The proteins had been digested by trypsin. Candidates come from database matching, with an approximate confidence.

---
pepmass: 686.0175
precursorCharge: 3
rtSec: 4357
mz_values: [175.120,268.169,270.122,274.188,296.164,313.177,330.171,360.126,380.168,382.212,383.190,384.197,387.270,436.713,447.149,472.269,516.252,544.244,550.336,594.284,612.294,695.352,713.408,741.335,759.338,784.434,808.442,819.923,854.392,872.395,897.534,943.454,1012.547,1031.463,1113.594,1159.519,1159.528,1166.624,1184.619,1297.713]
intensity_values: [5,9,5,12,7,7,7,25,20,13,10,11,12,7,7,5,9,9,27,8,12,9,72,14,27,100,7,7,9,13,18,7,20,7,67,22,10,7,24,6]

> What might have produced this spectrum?
QALSPDM(ox)LATDLAYYLVR - 99%

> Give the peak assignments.
784.434 -> y6; 713.408 -> y5; 1113.594 -> y9; 759.338 -> b7; 550.336 -> y4; 1184.619 -> y10; 1012.547 -> y8; 897.534 -> y7; 741.335 -> b7-H2O; 382.212 -> b4-H2O; 387.270 -> y3; 612.294 -> b6; 274.188 -> y2; 383.190 -> b4-NH3; 1159.528 -> b11; 854.392 -> b8-H2O; 544.244 -> int. PDM(ox)LA; 594.284 -> b6-H2O; 943.454 -> b9; 1166.624 -> y10-H2O; 296.164 -> b3-NH3; 819.923 -> y14-H2O^2; 1297.713 -> y11; 175.120 -> y1

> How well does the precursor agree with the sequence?
By calculation the m/z is 686.0188, which means an error of -1.9 ppm.

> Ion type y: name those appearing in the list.
y1, y2, y3, y4, y5, y6, y7, y8, y9, y10 and y11.